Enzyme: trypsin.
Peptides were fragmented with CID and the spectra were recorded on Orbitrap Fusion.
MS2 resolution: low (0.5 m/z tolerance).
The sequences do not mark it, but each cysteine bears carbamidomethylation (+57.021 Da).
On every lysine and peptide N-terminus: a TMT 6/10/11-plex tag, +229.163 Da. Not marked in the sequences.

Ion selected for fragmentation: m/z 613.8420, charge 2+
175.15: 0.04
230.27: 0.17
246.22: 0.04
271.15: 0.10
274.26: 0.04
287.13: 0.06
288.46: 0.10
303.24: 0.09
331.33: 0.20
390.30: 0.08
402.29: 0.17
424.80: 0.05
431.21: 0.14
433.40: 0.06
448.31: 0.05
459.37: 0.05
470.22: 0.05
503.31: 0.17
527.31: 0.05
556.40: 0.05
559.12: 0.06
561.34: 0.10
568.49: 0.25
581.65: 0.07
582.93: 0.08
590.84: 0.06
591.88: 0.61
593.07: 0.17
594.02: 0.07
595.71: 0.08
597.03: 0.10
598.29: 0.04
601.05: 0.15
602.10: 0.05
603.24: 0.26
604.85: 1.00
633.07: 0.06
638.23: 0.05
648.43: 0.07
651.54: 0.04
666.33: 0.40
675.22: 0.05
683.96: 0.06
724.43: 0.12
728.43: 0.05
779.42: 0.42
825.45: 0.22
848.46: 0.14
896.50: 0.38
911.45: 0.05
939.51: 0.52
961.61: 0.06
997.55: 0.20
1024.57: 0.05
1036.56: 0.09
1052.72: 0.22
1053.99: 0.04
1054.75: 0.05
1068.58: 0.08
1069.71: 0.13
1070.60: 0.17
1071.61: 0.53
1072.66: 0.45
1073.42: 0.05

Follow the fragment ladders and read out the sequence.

With m/z 613.8420 and charge 2+, the precursor has a neutral mass of 1225.669 Da.

y series (read from the C-terminus; start 19.018, water plus a proton):
y1 175.15: +156.13 = R
y3 448.31: +273.16 = perhaps C(+57.02) + L/I, or S + W (order unknown)
y4 561.34: +113.03 = L/I
y5 724.43: +163.09 = Y
y6 825.45: +101.02 = T
y7 896.50: +71.05 = A
From the last y ion up to MH+: 330.18 = T with the terminal +229.16

Reading from the N-terminal end, the b series starts at a proton (1.007):
b1 331.33: +330.32 = T with the terminal +229.16
b2 402.29: +70.96 = A
b3 503.31: +101.02 = T
b4 666.33: +163.02 = Y
b5 779.42: +113.09 = L/I
b6 939.51: +160.09 = C(+57.02)
b7 1052.72: +113.21 = L/I
From the last b ion to the whole peptide (MH+, less water): 155.95 = R

Calculated mass 1225.669 Da; matched peptide TATYLCLR. The ladders do not distinguish L from I.

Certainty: 0.99
Peak labels:
- y1, 175.15
- y2-NH3, 271.15
- a1, 303.24
- b1, 331.33
- b2, 402.29
- y3-NH3, 431.21
- y3, 448.31
- b3, 503.31
- y4, 561.34
- p-H2O²⁺, 604.85
- b4-H2O, 648.43
- b4, 666.33
- y5, 724.43
- b5, 779.42
- y6, 825.45
- y7, 896.50
- b6, 939.51
- a7, 1024.57
- b7, 1052.72